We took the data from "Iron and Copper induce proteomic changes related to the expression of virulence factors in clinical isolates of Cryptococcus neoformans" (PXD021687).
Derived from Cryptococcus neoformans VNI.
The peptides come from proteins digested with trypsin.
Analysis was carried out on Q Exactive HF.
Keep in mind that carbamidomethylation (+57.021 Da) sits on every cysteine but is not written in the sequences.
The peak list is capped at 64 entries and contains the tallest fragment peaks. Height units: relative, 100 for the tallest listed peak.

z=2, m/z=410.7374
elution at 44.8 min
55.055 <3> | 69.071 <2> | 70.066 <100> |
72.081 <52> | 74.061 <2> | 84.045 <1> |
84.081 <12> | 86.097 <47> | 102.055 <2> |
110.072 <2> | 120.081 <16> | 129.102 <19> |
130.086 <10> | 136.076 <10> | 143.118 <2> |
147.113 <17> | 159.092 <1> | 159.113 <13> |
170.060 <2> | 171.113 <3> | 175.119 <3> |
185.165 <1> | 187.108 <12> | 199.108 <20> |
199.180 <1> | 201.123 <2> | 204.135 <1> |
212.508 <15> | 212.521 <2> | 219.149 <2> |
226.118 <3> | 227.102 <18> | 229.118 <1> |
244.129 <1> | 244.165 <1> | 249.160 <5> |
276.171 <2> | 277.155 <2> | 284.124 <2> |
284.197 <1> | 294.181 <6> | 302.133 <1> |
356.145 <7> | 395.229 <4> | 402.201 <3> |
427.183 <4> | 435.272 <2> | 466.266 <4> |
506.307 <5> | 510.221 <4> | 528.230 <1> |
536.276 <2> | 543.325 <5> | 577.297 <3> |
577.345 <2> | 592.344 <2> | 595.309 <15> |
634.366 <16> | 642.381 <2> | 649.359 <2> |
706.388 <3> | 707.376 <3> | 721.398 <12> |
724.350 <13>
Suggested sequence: VSGAAFIR
Posterior probability: 99%
Modified residues: none
Calculated monoisotopic mass: 819.4603 Da
Precursor error: -0.0 ppm
Explained intensity: 35%
Protein match: Fatty acid synthase subunit beta, fungi type (CNAG_02099, J9VVH4)
Taxon: Cryptococcus neoformans
Order not fixed by the main ion series: F6-I7
Interpreted peaks:
- imm(V), 72.081
- imm(L/I), 86.097
- y_6, 634.366
- imm(F), 120.081
- a_2, 159.113
- y_7, 721.398
- b_2, 187.108
- y_4, 506.307
- y_1, 175.119
- b_3-H2O, 226.118
- y_3, 435.272
- y_5, 577.345
- b_3, 244.129